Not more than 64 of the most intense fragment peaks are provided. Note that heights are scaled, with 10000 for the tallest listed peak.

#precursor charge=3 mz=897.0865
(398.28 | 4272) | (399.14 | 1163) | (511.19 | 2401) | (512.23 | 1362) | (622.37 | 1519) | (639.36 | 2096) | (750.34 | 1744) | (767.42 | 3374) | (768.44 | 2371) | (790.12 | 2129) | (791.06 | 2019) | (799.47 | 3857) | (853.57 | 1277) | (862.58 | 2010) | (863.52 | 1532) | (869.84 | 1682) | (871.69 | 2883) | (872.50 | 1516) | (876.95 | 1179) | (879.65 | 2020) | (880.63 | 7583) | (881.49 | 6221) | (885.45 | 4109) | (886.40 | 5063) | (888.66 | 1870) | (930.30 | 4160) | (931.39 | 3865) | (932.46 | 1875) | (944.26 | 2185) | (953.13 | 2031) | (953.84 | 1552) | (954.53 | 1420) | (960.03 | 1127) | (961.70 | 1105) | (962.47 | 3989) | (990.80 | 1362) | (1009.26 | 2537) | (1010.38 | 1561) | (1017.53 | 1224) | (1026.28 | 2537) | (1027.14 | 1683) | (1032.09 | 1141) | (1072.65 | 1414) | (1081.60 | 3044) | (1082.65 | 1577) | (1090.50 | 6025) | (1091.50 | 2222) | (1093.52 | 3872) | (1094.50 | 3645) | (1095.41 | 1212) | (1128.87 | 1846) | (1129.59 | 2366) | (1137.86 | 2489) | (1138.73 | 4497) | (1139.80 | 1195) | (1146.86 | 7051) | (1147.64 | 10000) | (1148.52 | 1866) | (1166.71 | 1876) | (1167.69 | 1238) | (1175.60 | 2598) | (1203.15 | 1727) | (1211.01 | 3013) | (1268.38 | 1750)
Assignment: LVTHEISTQTDDQQYYQQLGANH (prob. 0.90)
Mods: none; Mass error: -1.5 ppm; Share of listed intensity explained: 33%; Backbone bonds with an ion: 7 of 22; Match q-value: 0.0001; Taxon: Magallana gigas; Observed mass: 2688.238 Da
Peak assignments: y4 at 398.28, y4 isotope at 399.14, y5 at 511.19, y6-NH3 at 622.37, y6 at 639.36, y7-NH3 at 750.34, y7 at 767.42, b14-H2O++ or y13++ at 790.12, b15++ at 880.63, y8 at 930.30, b16-H2O++ at 953.13, b17++ at 1026.28, b18++ at 1090.50, y9 at 1093.52, b19++ at 1146.86, b21++ at 1211.01

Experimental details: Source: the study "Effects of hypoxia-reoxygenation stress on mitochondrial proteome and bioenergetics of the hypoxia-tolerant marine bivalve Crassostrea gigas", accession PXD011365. The sample under study is from Magallana gigas. Sample conditions: material: gill mitochondria; extract: phosphoprotein-enriched mitochondrial proteins. Peptides were produced with trypsin as the protease. Fragments were measured at unit resolution, so match them within 0.5 m/z.